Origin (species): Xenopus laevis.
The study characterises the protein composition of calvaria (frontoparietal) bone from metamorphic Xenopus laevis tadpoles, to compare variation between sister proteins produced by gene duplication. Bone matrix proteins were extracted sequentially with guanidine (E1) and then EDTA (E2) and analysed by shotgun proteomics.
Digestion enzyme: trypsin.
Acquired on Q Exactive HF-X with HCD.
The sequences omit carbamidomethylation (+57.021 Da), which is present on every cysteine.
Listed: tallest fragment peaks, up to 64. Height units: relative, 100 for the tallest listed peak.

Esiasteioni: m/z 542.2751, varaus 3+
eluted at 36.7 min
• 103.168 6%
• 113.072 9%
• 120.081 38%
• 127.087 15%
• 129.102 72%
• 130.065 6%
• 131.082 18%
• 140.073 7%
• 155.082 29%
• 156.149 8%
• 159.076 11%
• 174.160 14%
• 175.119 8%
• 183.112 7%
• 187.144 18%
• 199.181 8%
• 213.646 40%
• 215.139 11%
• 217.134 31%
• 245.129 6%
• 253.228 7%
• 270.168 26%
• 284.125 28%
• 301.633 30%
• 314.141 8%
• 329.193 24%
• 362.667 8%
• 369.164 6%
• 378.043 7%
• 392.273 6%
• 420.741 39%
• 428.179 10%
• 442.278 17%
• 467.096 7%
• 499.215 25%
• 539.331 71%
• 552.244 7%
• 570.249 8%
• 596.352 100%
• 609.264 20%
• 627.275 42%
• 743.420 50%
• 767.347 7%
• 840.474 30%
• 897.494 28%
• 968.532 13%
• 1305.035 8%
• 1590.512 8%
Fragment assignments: 175.119 = y1; 329.193 = y3; 442.278 = y4; 539.331 = y5; 270.168 = y5(2+); 596.352 = y6; 743.420 = y7; 840.474 = y8; 420.741 = y8(2+); 897.494 = y9; 968.532 = y10; 159.076 = b2; 131.082 = a2; 127.087 = PG-CO internal; 155.082 = PG internal; 217.134 = PF-CO internal; 245.129 = PF internal; 284.125 = PGE internal; 428.179 = PGESG internal; 499.215 = PGESGA internal; 120.081 = immonium F
Interpretation: GTPGESGAAGPFGPLGPR (confidence 0.99)
Modified residues: none; Calculated mass: 1623.8005 Da; Explained intensity: 62%; Bonds covered: 10 of 17; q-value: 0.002; Measured neutral mass: 1623.803 Da